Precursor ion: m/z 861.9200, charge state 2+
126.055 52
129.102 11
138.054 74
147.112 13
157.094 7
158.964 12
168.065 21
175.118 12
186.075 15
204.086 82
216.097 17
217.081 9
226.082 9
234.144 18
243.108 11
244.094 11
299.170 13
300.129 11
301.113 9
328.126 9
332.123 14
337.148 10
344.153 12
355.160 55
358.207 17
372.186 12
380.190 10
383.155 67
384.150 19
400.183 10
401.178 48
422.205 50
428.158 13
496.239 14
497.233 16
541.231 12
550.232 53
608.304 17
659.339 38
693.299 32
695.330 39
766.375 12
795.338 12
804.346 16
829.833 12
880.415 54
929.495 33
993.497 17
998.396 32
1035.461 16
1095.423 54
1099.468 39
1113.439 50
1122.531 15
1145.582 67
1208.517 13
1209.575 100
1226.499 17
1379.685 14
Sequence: TNQGISELNASSVGM[Oxidation]AK [confident, 99%]
Molecular formula: C69H119N21O28S
Precursor error: +0.0 ppm
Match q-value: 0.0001
Species: Homo sapiens
Neutral mass: 1721.825 Da
Residues whose order the peaks leave open: T1-N2, S12-V13, G14-A16
Interpreted peaks:
129.102	y1-H2O
147.112	y1
216.097	b2
299.170	internal QGI
300.129	internal NQG
344.153	b3
358.207	y4-CH4SO
384.150	b4-NH3
401.178	b4
422.205	y4
497.233	b5-NH3
608.304	y6
695.330	y7
766.375	y8
880.415	y9
929.495	y10-CH4SO
993.497	y10
1122.531	y11
1209.575	y12
1379.685	y14

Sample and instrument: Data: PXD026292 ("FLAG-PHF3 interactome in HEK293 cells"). Sample source (organism): Homo sapiens. The sample: strain: HEK293T; material: cells (anti-FLAG immunoprecipitate); treatment: empty vector control; time: 48 h after transfection; extract: glycine eluate, trypsin digest. The protease here was trypsin. Acquired on Q Exactive with HCD.